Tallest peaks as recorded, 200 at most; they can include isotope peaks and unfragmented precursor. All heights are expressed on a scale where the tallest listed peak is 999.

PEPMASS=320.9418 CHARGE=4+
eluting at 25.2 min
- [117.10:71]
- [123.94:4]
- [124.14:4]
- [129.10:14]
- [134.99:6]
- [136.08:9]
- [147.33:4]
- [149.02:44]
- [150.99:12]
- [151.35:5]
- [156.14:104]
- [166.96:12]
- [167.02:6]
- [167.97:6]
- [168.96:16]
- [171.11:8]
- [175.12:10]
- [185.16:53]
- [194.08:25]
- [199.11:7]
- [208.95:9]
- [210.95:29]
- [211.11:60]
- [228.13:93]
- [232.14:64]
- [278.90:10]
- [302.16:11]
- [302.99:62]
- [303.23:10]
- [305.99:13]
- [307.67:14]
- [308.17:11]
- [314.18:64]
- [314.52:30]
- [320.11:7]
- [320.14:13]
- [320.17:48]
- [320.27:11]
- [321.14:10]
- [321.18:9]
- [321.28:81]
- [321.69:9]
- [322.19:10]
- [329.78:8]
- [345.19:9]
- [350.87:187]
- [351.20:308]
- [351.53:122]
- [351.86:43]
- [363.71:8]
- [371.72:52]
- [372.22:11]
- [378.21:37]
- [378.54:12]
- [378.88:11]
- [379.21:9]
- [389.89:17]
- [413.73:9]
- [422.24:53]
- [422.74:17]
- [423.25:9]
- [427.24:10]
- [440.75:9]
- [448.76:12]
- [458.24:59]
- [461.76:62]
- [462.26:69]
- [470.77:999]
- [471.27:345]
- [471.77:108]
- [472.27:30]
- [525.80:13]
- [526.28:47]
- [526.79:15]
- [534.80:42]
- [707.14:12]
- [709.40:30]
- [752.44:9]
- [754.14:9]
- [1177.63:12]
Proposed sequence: LVQPTKRPEGR
Conf.: 99%
Mods: none; Elemental formula: C55H97N19O16; Monoisotopic mass: 1279.7361 Da; Error: +1.6 ppm; Cleavages seen: 9 of 10; Protein match: Enhancer of rudimentary homolog (ERH, P84090); Residues: 7-17; Residues whose order the peaks leave open: P8-E9
Peak labels: 175.12 y1, 232.14 y2, 458.24 y4, 307.67 y5++, 371.72 y6++, 422.24 y7++, 470.77 y8++, 314.18 y8+++, 534.80 y9++, 389.89 y10+++, 413.73 y7-NH3++, 461.76 y8-H2O++, 462.26 y8-NH3++, 525.80 y9-H2O++, 526.28 y9-NH3++, 185.16 a2, 171.11 internal PT-CO, 199.11 internal PT, 228.13 internal VQ, 709.40 internal PTKRPE, 308.17 y5++ M+1, 314.52 y8+++ M+1, 372.22 y6++ M+1, 422.74 y7++ M+1, 471.27 y8++ M+1, 471.77 y8++ M+2, 472.27 y8++ M+3, 526.79 y9-NH3++ M+1

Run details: Source species: Homo sapiens. Fragmented using HCD.